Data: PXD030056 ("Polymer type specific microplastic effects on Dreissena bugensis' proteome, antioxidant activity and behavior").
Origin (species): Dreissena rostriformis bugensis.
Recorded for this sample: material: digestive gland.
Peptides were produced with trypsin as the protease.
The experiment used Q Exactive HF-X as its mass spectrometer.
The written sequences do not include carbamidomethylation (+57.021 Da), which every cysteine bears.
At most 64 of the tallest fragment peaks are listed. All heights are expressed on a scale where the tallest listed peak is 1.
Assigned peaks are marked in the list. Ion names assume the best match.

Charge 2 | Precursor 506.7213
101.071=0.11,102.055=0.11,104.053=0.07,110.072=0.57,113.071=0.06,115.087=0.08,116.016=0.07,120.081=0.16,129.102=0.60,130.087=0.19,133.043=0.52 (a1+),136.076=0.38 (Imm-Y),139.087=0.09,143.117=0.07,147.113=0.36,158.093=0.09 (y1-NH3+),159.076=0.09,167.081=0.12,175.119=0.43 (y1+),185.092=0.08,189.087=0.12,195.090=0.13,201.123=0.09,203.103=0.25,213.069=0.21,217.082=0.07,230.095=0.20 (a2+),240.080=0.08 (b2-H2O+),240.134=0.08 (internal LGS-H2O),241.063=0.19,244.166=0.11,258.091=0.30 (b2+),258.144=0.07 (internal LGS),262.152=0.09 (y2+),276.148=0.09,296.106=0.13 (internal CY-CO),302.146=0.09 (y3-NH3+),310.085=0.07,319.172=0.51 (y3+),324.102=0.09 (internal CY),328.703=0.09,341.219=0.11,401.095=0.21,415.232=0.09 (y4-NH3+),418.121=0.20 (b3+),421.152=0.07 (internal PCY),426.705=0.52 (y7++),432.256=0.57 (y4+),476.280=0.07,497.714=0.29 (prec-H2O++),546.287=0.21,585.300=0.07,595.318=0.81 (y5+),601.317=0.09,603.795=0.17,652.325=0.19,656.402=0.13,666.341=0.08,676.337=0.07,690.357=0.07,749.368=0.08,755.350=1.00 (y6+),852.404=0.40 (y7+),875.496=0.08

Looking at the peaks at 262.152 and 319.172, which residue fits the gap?
Between the peaks lies a gap of 57.020, matching glycine (G), for which the residue mass is 57.021.

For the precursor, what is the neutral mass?
1011.428 Da; that is (m/z − 1.00728) times 2.

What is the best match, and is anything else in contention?
CPCYLGSR, 99%

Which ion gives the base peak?
At m/z 755.350: y6+, corresponding to the last 6 residues (CYLGSR), charge 1+.